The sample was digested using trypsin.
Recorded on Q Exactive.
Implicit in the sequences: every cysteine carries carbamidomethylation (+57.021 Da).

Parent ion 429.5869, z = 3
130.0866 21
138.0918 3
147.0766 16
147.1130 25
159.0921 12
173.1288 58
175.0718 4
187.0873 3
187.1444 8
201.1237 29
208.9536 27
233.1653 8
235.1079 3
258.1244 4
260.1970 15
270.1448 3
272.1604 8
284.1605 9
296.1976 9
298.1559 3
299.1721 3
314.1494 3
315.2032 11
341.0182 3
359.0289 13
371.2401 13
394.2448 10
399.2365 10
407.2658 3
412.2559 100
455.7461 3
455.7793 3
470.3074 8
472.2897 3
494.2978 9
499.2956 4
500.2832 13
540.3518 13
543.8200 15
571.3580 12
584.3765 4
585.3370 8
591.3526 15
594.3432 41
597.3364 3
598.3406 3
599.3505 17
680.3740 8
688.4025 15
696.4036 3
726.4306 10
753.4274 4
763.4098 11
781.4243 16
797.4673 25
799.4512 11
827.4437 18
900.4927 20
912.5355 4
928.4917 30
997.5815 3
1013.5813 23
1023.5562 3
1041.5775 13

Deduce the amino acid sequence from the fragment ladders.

The neutral mass calculated from the precursor m/z 429.5869 and charge 3+ is 1285.739 Da.

Here is the y series, read from the C-terminus and starting from water plus a proton (19.018):
y1 147.1130: +128.0952 = K
y2 260.1970: +113.0840 = L/I
y3 407.2658: +147.0688 = F
y4 494.2978: +87.0320 = S
y5 591.3526: +97.0548 = P
y6 688.4025: +97.0499 = P
Spacing between the final y ion and MH+: 598.34 = a gap (residues unknown)

b series, N-terminal residue first, counted from a proton (1.007):
b2 201.1237: +200.1164 = tentatively L/I + S, or T + V, order unknown
b4 470.3074: +269.1837 = tentatively L/I + R, order unknown
b5 599.3505: +129.0431 = E
b6 696.4036: +97.0531 = P

From these steps alone: (200.1164 Da)(269.1837 Da)EPPSFLK. Any L could be I.

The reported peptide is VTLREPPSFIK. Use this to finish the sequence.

200.1164: VT, 200.116 by calculation
269.1837: LR, 269.185 by calculation
The peptide's calculated mass is 1285.739 Da.

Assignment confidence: almost certain, 99%
Fragment matches:
y1 +K 147.1130
y2 +I 260.1970
y3 +F 407.2658
y4 +S 494.2978
y5 +P 591.3526
y6 +P 688.4025
y9++ +LRE 543.8200
y10++ +T 594.3432
b2 +VT 201.1237
b4 +LR 470.3074
b5 +E 599.3505
b6 +P 696.4036
y1-NH3 130.0866
y10-H2O++ 585.3370
b3-H2O 296.1976
a2 173.1288
a5 571.3580
int TLR 371.2401
int LRE 399.2365
int TLRE 500.2832